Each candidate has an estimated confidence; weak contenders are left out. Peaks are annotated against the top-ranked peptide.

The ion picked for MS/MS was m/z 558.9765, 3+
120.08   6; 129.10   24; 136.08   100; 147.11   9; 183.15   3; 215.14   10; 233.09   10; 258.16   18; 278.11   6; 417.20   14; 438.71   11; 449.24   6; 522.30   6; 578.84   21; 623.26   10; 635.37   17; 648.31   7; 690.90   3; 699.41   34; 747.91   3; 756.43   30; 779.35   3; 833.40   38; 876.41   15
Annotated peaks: 136.08 -> imm. Y; 699.41 -> y12²⁺; 756.43 -> y13²⁺; 129.10 -> y1-H2O; 578.84 -> y10²⁺; 635.37 -> y11²⁺; 147.11 -> y1; 522.30 -> y9²⁺; 278.11 -> b2; 747.91 -> y13-NH3²⁺; 690.90 -> y12-NH3²⁺
First choice: YNQLLRIEEQLGAK
Certainty: 0.90
Elemental formula: C74H123N21O23; Explained intensity: 62%; Source protein: Enolase (eno, Q88MF9); Location: 405-418; Organism: Pseudomonas putida; Stretches of unproven order: R6-A13

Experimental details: The sample was obtained from Pseudomonas putida KT2440. Experimental condition: strain: PaW85 (KT2440 isogenic); material: whole cells; genotype: rluA deletion; medium: M9 glucose + casamino acids; time: mid-log phase. Enzyme: trypsin. Instrument of acquisition: LTQ Orbitrap XL.